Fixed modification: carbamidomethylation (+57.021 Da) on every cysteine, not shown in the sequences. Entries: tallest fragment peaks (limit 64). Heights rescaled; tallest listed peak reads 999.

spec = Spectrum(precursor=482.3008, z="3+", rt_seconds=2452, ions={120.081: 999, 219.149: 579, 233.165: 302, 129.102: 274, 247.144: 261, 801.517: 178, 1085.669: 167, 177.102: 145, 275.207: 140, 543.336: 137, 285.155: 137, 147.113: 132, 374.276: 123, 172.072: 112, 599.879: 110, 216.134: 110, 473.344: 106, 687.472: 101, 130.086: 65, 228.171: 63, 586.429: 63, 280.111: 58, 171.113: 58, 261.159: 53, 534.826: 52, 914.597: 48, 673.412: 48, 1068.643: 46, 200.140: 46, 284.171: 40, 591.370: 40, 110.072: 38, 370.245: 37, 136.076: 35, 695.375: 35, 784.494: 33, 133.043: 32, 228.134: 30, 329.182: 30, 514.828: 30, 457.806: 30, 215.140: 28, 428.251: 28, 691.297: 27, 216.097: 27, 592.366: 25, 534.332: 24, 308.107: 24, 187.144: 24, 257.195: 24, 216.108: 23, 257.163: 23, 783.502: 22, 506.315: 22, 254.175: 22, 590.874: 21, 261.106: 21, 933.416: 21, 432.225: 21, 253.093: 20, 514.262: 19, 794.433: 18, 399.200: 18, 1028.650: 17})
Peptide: VFIGNLNTLVVKK
Match probability: 0.99
Modifications: none
Precursor mass error: -0.5 ppm
Intensity explained: 87%
Cleavages seen: 12 of 12
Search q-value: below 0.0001
Order not shown by the fragments: none
Peak annotations: 120.081 -> F immonium, 219.149 -> a(2), 233.165 -> internal FI-CO, 129.102 -> y(1)-H2O, 247.144 -> b(2), 801.517 -> y(7), 1085.669 -> y(10), 275.207 -> y(2), 543.336 -> y(10) 2+, 285.155 -> internal IGN, 147.113 -> y(1), 374.276 -> y(3), 172.072 -> internal GN, 599.879 -> y(11) 2+, 473.344 -> y(4), 687.472 -> y(6), 130.086 -> y(1)-NH3, 228.171 -> internal VK, 586.429 -> y(5), 171.113 -> internal IG, 261.159 -> internal FI, 534.826 -> y(10)-NH3 2+, 914.597 -> y(8), 673.412 -> y(12) 2+, 1068.643 -> y(10)-NH3, 200.140 -> internal NL-CO, 591.370 -> y(11)-NH3 2+, 784.494 -> y(7)-NH3, 228.134 -> internal NL, 329.182 -> internal LNT, 514.828 -> y(9) 2+, 457.806 -> y(8) 2+, 215.140 -> internal TL, 428.251 -> internal NTLV, 216.097 -> internal NT, 534.332 -> y(10)-H2O 2+, 187.144 -> internal TL-CO, 257.195 -> y(2)-H2O, 783.502 -> y(7)-H2O, 506.315 -> y(9)-NH3 2+, 590.874 -> y(11)-H2O 2+, 432.225 -> internal FIGN, 514.262 -> b(5)-NH3, 399.200 -> internal GNLN, 1028.650 -> y(9)

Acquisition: Species sampled: Homo sapiens. Proteins were digested with trypsin.